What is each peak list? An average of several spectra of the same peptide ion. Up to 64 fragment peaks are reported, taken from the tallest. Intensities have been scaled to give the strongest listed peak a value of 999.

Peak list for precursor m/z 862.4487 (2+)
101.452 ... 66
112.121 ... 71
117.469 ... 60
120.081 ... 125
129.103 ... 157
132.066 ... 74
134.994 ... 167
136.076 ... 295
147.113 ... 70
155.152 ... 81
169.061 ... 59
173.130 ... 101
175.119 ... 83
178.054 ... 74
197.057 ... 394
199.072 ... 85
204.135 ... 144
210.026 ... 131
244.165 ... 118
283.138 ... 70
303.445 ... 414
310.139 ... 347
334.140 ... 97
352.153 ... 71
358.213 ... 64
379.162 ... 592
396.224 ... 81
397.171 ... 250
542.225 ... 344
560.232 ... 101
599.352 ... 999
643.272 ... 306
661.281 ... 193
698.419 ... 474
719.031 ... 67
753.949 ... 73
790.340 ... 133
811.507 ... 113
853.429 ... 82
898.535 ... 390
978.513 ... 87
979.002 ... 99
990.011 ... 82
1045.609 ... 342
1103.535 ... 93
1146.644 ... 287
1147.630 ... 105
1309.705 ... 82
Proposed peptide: DGIS[Acetyl]YTFSIVPNALGK, probability 99%
PTMs: acetylation on S4 | Protein match: Formate acetyltransferase 1 (pflB, P09373) | Protein's organism: Escherichia coli | Residues the ladder does not order: D1-S4, P11-L14
Ions assigned: y1 at 147.11 | y2 at 204.14 | y6 at 599.35 | y7 at 698.42 | y8 at 811.51 | y9 at 898.54 | y10 at 1045.61 | y11 at 1146.64 | y12 at 1309.71 | y1-18 at 129.10 | b4-18 at 397.17 | b5-18 at 560.23 | b6-18 at 661.28 | prec-18(2+) at 853.43 | int(PNA) at 283.14 | int(PNAL) at 396.22 | immonium F at 120.08 | immonium Y at 136.08 | y11 iso1 at 1147.63

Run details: The origin of the sample is Escherichia coli. Precursor fragmentation: HCD.